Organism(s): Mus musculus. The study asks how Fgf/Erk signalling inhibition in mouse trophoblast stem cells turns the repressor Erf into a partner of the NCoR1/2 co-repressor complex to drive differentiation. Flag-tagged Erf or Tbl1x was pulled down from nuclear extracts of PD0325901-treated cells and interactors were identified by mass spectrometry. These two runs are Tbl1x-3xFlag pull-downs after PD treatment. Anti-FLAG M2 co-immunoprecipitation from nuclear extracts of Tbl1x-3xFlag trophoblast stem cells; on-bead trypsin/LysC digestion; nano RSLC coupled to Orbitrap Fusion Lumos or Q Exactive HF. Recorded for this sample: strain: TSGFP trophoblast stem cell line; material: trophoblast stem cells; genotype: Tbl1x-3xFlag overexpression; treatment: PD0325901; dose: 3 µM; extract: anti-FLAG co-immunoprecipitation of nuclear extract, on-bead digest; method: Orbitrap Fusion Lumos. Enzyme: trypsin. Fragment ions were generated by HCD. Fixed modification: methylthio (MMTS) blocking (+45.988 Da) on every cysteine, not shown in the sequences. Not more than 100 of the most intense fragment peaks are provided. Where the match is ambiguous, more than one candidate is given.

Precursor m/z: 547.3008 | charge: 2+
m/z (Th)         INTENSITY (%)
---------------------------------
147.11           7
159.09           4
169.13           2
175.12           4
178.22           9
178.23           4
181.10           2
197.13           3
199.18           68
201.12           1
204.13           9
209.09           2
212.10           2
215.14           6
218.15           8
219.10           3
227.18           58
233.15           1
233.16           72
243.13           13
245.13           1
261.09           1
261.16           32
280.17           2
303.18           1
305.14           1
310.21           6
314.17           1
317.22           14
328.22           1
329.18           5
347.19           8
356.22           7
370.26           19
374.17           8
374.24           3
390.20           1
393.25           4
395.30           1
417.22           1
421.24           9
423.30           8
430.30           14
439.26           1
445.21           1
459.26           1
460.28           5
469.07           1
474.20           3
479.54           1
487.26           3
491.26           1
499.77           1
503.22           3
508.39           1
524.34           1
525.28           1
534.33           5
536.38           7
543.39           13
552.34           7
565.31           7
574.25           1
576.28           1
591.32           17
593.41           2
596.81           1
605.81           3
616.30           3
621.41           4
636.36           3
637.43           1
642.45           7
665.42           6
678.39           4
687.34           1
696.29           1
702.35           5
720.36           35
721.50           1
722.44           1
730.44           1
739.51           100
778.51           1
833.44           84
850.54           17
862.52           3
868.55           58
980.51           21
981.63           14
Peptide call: LFLEMLEAK
ID confidence: 0.99
Elemental formula: C51H84N10O14S; Explained intensity: 36%; Bonds covered: 8 of 8; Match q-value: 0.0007; Measured neutral mass: 1092.587 Da
Peaks accounted for:
y1 147.11
y2 218.15
y3 347.19
y4 460.28
y5 591.32
y6 720.36
y7 833.44
y7++ 417.22
y8 980.51
b2 261.16
b3 374.24
y2-NH3 201.12
y3-H2O 329.18
y6-H2O 702.35
a2 233.16
internal LEA 314.17
internal LEM 374.17
internal FLE 390.20
internal MLEA 445.21
internal LEML 487.26
internal EMLE 503.22
Likely interfering peptide: LLEPVLLLGK (2+, m/z 547.86): y2 204.13, b2 227.18, y3 317.22, b3 356.22, y4 430.30, y5 543.39, b5 552.34, y6 642.45, b6 665.42, y7 739.51, b7 778.51, y8 868.55, y9 981.63